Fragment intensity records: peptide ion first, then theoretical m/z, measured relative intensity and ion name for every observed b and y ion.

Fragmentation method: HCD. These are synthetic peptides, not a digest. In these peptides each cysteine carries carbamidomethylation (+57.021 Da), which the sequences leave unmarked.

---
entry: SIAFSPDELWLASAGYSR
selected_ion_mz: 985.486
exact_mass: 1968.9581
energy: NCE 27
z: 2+
m_z: [175.119, 201.123, 262.151, 272.160, 419.229, 425.214, 482.236, 506.261, 553.273, 640.305, 711.342, 732.859, 776.376, 824.426, 847.383, 849.910, 885.428, 960.467, 1010.505, 1123.589, 1146.547, 1252.632, 1259.631, 1330.668, 1367.659, 1464.712, 1551.744, 1698.812, 1769.849]
int: [19, 205, 44, 395, 81, 30, 124, 88, 107, 291, 357, 267, 150, 315, 35, 33, 33, 34, 386, 153, 24, 83, 20, 16, 62, 1000, 462, 93, 65]
label: ["y1", "b2", "y2", "b3", "b4", "y3", "y4", "b5", "y5", "y6", "y7", "y13(2+)", "y14(2+)", "y8", "b8", "y15(2+)", "y16(2+)", "b9", "y9", "y10", "b10", "y11", "b11", "b12", "y12", "y13", "y14", "y15", "y16"]

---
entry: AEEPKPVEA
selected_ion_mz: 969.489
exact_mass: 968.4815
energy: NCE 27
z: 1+
m_z: [201.087, 415.219, 543.314, 555.277, 640.366, 652.330, 751.398, 769.409, 880.441]
int: [95, 431, 78, 162, 1000, 41, 338, 132, 216]
label: ["b2", "y4", "y5", "b5", "y6", "b6", "b7", "y7", "b8"]

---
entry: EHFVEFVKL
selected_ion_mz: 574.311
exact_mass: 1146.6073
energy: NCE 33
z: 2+
m_z: [132.102, 260.197, 267.109, 359.265, 414.177, 506.334, 508.764, 509.790, 513.246, 635.376, 642.288, 734.445, 789.357, 881.513, 888.425, 1016.520]
int: [50, 873, 1000, 109, 696, 98, 86, 109, 262, 101, 487, 126, 550, 260, 166, 9]
label: ["y1", "y2", "b2", "y3", "b3", "y4", "b8(2+)", "y8(2+)", "b4", "y5", "b5", "y6", "b6", "y7", "b7", "b8"]

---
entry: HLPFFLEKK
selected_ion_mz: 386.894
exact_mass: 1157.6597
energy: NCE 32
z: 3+
m_z: [138.108, 147.113, 202.629, 248.139, 251.150, 259.171, 275.208, 321.674, 332.705, 348.203, 404.250, 406.239, 454.766, 495.271, 517.334, 642.340, 664.403, 755.424, 811.471, 884.466, 908.524]
int: [8, 160, 1, 2, 1000, 44, 344, 1, 18, 26, 152, 4, 23, 353, 231, 54, 83, 3, 20, 1, 4]
label: ["y2(2+)", "y1", "y3(2+)", "b4(2+)", "b2", "y4(2+)", "y2", "b5(2+)", "y5(2+)", "b3", "y3", "y6(2+)", "y7(2+)", "b4", "y4", "b5", "y5", "b6", "y6", "b7", "y7"]